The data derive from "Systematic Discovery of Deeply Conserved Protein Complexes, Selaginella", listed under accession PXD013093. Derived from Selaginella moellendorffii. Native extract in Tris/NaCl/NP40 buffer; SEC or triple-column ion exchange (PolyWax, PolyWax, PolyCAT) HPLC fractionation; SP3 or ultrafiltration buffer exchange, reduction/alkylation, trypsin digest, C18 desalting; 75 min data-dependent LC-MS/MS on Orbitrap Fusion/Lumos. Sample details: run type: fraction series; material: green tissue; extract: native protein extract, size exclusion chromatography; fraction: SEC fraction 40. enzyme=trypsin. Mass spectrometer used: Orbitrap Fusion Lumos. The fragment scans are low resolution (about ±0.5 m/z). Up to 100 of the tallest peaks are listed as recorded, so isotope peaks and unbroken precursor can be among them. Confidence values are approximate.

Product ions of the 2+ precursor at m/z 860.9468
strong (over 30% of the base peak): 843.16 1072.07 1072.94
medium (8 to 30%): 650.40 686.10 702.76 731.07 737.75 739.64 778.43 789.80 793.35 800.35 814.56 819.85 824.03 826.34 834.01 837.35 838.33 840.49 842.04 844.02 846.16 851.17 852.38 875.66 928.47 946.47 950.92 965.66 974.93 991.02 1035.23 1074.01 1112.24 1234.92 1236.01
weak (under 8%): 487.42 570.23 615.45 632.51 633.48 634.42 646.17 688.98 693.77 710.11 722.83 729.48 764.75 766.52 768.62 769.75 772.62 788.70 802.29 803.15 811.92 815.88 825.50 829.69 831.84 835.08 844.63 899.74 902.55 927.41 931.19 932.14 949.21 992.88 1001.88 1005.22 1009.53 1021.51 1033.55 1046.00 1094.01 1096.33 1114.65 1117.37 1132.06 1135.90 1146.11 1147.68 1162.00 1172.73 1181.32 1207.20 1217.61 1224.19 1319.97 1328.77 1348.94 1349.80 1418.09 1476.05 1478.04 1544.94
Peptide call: GSDLNYPSVTLTNLAR, highly likely, 95%
PTMs: none
Formula: C74H121N21O26
Calculated monoisotopic mass: 1719.8792 Da
Explained intensity: 26%
Ion assignments:
y7 788.70
y9 974.93
y10 1072.07
y11 1234.92
y12 1348.94
b5 487.42
b6 650.40
b11 1147.68
b14 1476.05
b6-H2O 632.51
b6-NH3 633.48
b7-H2O 729.48
precursor-H2O++ 852.38
y10 isotope 1072.94
y12 isotope 1349.80